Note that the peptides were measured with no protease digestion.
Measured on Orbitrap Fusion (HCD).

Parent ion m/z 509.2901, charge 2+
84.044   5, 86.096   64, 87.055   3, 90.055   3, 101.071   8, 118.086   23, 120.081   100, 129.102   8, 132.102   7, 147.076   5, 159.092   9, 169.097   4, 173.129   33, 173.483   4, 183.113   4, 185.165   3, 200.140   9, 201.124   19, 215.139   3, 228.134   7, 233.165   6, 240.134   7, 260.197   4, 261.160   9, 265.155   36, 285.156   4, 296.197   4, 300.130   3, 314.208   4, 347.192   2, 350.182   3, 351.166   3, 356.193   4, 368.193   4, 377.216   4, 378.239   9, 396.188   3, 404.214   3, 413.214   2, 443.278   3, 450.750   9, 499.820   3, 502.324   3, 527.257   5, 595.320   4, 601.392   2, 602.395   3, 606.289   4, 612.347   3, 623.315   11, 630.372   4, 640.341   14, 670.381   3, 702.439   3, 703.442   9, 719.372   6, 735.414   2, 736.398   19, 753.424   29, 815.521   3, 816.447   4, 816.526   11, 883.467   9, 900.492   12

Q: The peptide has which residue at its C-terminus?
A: V (valine).

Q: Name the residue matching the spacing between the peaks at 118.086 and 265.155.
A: The difference is 147.069, which corresponds to phenylalanine (F), residue mass 147.068.

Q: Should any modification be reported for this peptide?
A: Modifications to report: none.

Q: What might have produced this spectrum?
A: NLQNGILFV
How sure: probable, 95%
Could also be: nothing close

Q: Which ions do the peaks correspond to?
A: 118.086: y1, 265.155: y2, 378.239: y3, 228.134: b2, 356.193: b3, 527.257: b5, 640.341: b6, 753.424: b7, 900.492: b8, 623.315: b6-17, 735.414: b7-18, 736.398: b7-17, 883.467: b8-17, 87.055: a1, 200.140: a2, 612.347: a6, 233.165: LF-28 internal, 261.160: LF internal, 285.156: NGI internal, 300.130: QNG internal, 413.214: LQNG internal, 84.044: immonium Q-17, 86.096: immonium L/I, 101.071: immonium Q, 120.081: immonium F
Likely co-fragmented peptide: SLLTVIEKL (2+), giving 132.102: y1, 201.124: b2, 260.197: y2, 314.208: b3, 502.324: y4, 601.392: y5, 702.439: y6, 815.521: y7